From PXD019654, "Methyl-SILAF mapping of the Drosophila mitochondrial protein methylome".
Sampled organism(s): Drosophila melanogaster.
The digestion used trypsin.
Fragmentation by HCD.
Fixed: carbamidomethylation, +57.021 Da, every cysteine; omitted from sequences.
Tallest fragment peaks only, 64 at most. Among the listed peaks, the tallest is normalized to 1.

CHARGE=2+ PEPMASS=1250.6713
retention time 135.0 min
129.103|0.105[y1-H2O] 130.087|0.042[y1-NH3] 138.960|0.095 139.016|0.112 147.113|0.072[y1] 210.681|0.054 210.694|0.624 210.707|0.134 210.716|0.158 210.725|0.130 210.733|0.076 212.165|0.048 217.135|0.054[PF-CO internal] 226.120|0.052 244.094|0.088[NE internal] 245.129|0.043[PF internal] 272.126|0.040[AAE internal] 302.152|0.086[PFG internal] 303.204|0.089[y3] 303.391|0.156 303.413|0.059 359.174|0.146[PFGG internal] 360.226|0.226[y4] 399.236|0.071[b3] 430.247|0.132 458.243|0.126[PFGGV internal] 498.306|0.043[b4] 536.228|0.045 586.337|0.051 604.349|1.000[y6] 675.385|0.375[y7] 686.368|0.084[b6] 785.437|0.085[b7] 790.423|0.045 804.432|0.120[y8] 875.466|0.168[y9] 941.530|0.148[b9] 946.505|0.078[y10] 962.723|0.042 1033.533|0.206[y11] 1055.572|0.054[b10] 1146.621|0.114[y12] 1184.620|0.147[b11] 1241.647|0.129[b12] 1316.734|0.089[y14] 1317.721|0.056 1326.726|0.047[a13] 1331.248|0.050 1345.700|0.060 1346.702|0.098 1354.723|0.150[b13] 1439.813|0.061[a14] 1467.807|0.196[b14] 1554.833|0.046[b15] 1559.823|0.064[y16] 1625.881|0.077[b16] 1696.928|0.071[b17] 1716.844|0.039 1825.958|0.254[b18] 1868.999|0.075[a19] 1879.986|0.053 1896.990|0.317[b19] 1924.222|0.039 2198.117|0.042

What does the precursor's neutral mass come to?
Evaluating 2 × (m/z − 1.00728) gives 2499.328 Da.

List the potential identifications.
RLEVGMVGVNEGIISAAEAPFGGVK, probability 99%

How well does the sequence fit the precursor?
That is an error of +5.0 ppm, since the calculated m/z is 1250.6650.

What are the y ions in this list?
y1, y3, y4, y6, y7, y8, y9, y10, y11, y12, y14 and y16.

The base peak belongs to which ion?
m/z 604.349 = y6; the last 6 residues (PFGGVK), charge 1+.

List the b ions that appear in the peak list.
b3, b4, b6, b7, b9, b10, b11, b12, b13, b14, b15, b16, b17, b18 and b19.